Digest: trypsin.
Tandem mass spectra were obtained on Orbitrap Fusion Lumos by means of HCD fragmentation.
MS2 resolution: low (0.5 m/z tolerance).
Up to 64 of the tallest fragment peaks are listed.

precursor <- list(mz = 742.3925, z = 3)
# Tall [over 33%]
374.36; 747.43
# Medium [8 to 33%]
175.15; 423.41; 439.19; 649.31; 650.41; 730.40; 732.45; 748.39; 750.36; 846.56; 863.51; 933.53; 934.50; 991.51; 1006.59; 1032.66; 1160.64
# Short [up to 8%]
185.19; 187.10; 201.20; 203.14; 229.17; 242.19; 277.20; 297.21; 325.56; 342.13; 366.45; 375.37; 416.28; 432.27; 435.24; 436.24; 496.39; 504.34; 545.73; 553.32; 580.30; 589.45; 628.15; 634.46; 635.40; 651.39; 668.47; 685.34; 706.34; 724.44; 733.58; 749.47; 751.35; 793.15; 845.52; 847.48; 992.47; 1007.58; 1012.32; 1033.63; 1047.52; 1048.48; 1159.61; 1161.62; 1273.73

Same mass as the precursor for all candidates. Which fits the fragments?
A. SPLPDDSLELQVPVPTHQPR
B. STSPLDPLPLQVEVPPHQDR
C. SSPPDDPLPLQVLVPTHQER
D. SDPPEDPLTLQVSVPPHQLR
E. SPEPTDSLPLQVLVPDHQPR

D; SDPPEDPLTLQVSVPPHQLR. How many b and y ions match? 3 for A, 3 for B, 2 for C, 17 for D and 5 for E.

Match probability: 99%
Assignments: 747.43 (y6), 374.36 (y6++), 748.39 (y6 M+1), 933.53 (y8), 650.41 (y5), 934.50 (y8 M+1), 1032.66 (y9), 1160.64 (y10), 175.15 (y1), 846.56 (y7), 730.40 (y6-NH3), 1012.32 (y18++), 277.20 (y4++), 553.32 (y4), 203.14 (b2), 847.48 (y7 M+1), 1033.63 (y9 M+1), 793.15 (y14++), 1273.73 (y11), 1047.52 (b10-H2O), 1161.62 (y10 M+1), 416.28 (y3), 651.39 (y5 M+1)